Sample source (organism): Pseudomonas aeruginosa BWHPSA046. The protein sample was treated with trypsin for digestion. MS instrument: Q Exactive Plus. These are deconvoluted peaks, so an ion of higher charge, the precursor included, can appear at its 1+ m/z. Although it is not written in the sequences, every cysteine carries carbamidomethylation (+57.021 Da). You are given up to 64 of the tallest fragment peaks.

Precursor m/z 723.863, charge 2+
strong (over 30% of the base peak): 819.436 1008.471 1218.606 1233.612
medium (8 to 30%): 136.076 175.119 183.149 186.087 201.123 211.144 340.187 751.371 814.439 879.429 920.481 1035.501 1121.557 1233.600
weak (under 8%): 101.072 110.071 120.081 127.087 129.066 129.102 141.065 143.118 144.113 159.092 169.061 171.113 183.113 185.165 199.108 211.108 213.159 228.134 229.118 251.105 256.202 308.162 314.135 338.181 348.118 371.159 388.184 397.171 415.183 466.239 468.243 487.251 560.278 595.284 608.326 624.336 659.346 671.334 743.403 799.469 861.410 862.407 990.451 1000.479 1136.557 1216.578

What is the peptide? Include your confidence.
EVPLEQGVEQYR, 99%

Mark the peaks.
imm Q (101.072), imm Y (136.076), y1 (175.119), internal PL-CO (183.149), internal QG (186.087), a2 (201.123), b2-H2O (211.108), internal PL (211.144), b2 (229.118), b3-H2O (308.162), y2 (338.181), internal PLE (340.187), y3 (466.239), internal PLEQ (468.243), y4 (595.284), internal PLEQGV (624.336), y11++ (659.346), y6 (751.371), y7-NH3 (862.407), y7 (879.429), y8 (1008.471), y9 (1121.557), y10 (1218.606)

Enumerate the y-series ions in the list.
y1, y2, y3, y4, y6, y7, y8, y9, y10 and y11.

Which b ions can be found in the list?
b2.

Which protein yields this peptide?
Zinc-binding alcohol dehydrogenase family protein (F7R07_22745, A0A643EEW1), residues 294 to 305; number of other genes with the same peptide: 8.